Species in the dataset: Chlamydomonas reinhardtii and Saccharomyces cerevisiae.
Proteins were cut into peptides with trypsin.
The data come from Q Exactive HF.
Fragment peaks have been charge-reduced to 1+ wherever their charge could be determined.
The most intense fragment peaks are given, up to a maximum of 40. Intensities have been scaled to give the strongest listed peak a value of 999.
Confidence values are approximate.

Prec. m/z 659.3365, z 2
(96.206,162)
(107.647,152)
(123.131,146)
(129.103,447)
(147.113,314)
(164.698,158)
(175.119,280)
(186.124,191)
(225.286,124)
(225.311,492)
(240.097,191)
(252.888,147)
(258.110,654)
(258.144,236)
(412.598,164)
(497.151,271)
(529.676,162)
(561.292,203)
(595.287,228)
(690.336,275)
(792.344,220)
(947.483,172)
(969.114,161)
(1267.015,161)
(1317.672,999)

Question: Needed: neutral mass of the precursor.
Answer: That works out to 1316.658 Da: (m/z − 1.00728) × 2.

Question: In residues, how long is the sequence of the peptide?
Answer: Residues: 10.

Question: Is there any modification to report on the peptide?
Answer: No, there is none to report.

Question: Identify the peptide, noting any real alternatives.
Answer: {"EQLEKEEREK": "very strong"}

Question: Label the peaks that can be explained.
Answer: 147.113 = y_1; 947.483 = y_7; 258.110 = b_2; 129.103 = y_1-H2O; 258.144 = y_2-H2O; 240.097 = b_2-H2O; 1317.672 = precursor

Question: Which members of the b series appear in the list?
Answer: b2.

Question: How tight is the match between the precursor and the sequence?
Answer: Since the calculated m/z is 659.3359, the error works out to +0.9 ppm.

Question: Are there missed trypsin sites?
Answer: No cut occurred after K5 and R8, so the count is 2.

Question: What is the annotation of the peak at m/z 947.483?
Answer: The signal at m/z 947.483 is annotated y_7: the last 7 residues (EKEEREK), charge 1+.